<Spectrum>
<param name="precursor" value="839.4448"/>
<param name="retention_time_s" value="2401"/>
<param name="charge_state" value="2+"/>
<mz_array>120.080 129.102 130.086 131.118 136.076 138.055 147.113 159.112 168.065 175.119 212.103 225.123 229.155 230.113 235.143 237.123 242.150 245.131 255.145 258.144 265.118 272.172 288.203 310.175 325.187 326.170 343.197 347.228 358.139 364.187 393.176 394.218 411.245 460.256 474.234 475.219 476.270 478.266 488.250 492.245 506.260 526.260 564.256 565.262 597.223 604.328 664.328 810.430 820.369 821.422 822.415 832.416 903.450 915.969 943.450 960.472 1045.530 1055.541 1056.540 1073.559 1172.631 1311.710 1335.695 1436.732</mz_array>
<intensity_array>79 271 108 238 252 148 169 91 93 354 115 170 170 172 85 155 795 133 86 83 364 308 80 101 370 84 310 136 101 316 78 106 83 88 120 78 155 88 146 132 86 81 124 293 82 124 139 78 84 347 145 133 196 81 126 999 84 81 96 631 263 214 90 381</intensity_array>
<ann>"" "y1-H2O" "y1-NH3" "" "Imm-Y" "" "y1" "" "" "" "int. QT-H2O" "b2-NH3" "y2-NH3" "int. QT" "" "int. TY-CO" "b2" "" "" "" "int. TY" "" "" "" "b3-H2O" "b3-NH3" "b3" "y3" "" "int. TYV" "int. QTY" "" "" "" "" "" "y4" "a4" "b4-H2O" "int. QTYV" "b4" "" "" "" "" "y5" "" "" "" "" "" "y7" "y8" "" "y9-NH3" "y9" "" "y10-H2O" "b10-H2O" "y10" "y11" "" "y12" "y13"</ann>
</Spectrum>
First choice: IQTYVLGANNQETVK - 0.99
PTMs: none | Molecular formula: C73H120N20O25 | Matched intensity: 65% | Cleavages seen: 11 of 14 | Protein: CWF19-like protein 1 (CWF19L1, Q69YN2) | Protein's organism: Homo sapiens | Measured neutral mass: 1676.875 Da | Residues whose order the peaks leave open: I1-Q2, T13-V14

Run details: Sample source (organism): Homo sapiens. The sample: clinical group: histologically normal; time: adult; material: CD4+ T cells; extract: basic reversed-phase peptide fractionation; method: basic reversed-phase fractionation, LTQ Orbitrap Elite; fraction: 10. These are HCD spectra.